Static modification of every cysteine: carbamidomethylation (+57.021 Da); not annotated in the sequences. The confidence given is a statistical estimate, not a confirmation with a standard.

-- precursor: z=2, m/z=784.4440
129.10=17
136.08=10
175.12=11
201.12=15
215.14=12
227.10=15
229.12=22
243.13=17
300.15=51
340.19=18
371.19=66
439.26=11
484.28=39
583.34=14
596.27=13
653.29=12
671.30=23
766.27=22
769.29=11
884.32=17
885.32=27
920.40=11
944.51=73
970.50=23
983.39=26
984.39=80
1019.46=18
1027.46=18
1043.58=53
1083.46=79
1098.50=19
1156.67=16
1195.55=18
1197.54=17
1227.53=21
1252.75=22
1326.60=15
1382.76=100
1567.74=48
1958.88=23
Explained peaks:
175.12: y1 +R
944.51: y9
1043.58: y10 +V
1156.67: y11 +I
1382.76: y13 +PE
300.15: int. LDA
340.19: int. PEI
439.26: int. PEIV
Shortlist:
* GKPEIVGSNLDALVR [fairly high, 90%]
PTMs: none
Precursor error: +0.3 ppm
Share of listed intensity explained: 30%
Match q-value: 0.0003
From protein: Condensin complex subunit 1 (Ncapd2, Q8K2Z4)
Position in protein: 774-788
Species: Mus musculus
Residues the ladder does not order: G1-K2, P3-E4, G7-V14

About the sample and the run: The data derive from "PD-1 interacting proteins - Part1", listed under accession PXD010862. The sample was taken from Mus musculus. Recorded for this sample: material: CD4+ effector T cells; extract: Strep-Tactin affinity purification of PD-1 complexes. Digestion protease: trypsin. Spectrometer: Orbitrap Fusion Lumos. Multiply charged fragments may be listed at their singly charged m/z, since the data were charge-deconvoluted.